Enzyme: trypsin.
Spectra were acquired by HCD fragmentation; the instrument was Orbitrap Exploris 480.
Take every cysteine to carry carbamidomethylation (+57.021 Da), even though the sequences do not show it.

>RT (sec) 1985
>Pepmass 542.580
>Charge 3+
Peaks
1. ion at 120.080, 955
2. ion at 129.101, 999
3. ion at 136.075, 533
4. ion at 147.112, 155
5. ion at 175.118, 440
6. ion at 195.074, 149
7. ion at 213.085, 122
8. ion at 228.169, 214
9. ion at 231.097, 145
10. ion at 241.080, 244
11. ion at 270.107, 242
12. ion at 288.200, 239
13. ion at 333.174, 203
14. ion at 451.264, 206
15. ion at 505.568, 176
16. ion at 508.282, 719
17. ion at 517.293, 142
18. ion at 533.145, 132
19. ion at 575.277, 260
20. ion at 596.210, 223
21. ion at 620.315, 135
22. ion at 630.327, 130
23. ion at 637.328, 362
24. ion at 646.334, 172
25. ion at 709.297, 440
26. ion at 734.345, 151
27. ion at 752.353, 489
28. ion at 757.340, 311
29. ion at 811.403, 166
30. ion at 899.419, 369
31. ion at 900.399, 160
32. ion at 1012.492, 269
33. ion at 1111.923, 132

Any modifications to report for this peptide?
Yes. What should be reported: oxidation on M4.

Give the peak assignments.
{"y1 +R": 175.118, "y2 +I": 288.200, "y3 +Y": 451.264, "y4 +G": 508.282, "y5 +E": 637.328, "y6 +D": 752.353, "y7 +F": 899.419, "y8 +L": 1012.492, "y9²⁺ +H": 575.277, "y6-H2O": 734.345, "b2-H2O": 241.080, "b5-H2O": 596.210, "b6-H2O": 709.297, "a2": 231.097, "imm(F)": 120.080, "imm(Y)": 136.075}

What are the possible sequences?
EEAM[+15.9949]HLFDEGYIR (0.99)

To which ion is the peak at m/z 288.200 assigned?
m/z 288.200 is due to y2, that is, the last 2 residues (IR), charge 1+.

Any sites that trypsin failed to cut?
None were missed.

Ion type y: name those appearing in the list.
y1, y2, y3, y4, y5, y6, y7, y8 and y9.